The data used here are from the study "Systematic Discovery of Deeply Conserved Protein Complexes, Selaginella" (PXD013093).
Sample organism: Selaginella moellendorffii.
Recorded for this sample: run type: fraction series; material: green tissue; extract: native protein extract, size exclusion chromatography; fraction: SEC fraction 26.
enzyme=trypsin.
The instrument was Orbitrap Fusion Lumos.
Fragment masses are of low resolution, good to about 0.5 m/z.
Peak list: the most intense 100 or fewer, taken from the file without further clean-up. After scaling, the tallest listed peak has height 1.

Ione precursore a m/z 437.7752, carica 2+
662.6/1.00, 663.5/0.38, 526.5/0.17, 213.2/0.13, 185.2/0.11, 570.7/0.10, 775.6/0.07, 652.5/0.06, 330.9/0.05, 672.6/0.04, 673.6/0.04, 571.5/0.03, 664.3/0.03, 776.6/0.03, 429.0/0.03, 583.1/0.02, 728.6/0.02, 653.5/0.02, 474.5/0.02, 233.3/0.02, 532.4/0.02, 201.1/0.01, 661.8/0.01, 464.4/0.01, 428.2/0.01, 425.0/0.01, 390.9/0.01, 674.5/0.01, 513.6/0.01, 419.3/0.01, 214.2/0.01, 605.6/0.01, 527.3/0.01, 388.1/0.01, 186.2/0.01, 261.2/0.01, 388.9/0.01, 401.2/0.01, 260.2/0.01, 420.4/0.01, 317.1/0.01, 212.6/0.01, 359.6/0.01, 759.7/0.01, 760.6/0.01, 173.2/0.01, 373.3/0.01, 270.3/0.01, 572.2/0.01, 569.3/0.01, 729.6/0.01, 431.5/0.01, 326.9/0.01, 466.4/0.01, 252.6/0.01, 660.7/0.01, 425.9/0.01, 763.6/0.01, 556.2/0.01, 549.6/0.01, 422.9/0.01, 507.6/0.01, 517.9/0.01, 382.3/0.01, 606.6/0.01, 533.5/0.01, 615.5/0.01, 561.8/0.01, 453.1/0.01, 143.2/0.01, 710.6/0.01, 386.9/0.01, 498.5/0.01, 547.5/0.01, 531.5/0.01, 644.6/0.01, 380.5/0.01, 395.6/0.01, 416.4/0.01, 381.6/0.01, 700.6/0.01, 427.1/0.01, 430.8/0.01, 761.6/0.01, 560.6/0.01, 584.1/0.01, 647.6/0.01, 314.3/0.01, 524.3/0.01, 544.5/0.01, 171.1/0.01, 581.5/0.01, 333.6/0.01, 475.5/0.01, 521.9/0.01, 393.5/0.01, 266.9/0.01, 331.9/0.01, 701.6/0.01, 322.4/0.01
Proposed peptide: VLGMTLLK, very high
Modifications: none | Calculated mass: 873.5358 Da | Share of listed intensity explained: 61% | Backbone bonds with an ion: 3 of 7 | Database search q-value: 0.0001 | Stretches of unproven order: G3-L7
Peak labels: 185.2 -> a2 | 213.2 -> b2 | 429.0 -> prec-H2O 2+ | 662.6 -> y6 | 663.5 -> y6 isotope | 728.6 -> b7 | 729.6 -> b7 isotope | 775.6 -> y7 | 776.6 -> y7 isotope